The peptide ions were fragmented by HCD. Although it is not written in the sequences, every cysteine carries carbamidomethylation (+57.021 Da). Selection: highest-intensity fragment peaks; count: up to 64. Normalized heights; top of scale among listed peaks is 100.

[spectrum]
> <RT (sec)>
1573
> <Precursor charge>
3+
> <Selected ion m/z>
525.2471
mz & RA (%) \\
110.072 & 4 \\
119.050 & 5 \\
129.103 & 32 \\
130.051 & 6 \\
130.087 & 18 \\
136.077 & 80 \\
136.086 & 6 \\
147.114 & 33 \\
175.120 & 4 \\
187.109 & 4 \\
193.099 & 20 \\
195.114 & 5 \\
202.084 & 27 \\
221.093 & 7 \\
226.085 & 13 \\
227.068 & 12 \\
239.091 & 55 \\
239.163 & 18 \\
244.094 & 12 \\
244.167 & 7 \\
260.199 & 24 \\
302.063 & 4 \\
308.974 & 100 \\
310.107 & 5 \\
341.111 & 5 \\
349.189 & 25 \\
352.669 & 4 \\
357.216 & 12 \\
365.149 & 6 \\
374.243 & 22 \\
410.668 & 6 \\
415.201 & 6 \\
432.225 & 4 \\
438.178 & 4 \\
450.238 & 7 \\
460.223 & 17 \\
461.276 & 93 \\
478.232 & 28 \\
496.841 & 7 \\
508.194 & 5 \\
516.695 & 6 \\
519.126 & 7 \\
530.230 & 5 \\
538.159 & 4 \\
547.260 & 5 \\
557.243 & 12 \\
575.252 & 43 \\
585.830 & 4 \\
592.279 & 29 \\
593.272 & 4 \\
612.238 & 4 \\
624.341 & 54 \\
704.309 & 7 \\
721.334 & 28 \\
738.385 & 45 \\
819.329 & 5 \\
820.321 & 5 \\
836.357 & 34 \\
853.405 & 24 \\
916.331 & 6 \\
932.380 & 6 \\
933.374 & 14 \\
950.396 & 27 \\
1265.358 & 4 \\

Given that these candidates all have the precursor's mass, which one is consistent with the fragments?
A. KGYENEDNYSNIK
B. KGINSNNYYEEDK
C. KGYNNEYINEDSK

Best fit: A

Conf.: 99%
Fragment assignments:
- 129.103: y1-H2O
- 130.087: y1-NH3
- 136.077: imm(Y)
- 147.114: y1
- 193.099: GY-CO internal
- 202.084: SN internal
- 221.093: GY internal
- 226.085: EN-H2O internal
- 244.094: EN internal
- 260.199: y2
- 349.189: b3
- 357.216: y3-NH3
- 365.149: NYS internal
- 374.243: y3
- 450.238: a4
- 460.223: b4-H2O
- 461.276: y4
- 478.232: b4
- 575.252: b5-NH3
- 592.279: b5
- 624.341: y5
- 738.385: y6
- 819.329: b7-NH3
- 836.357: b7
- 853.405: y7
- 932.380: b8-H2O
- 933.374: b8-NH3
- 950.396: b8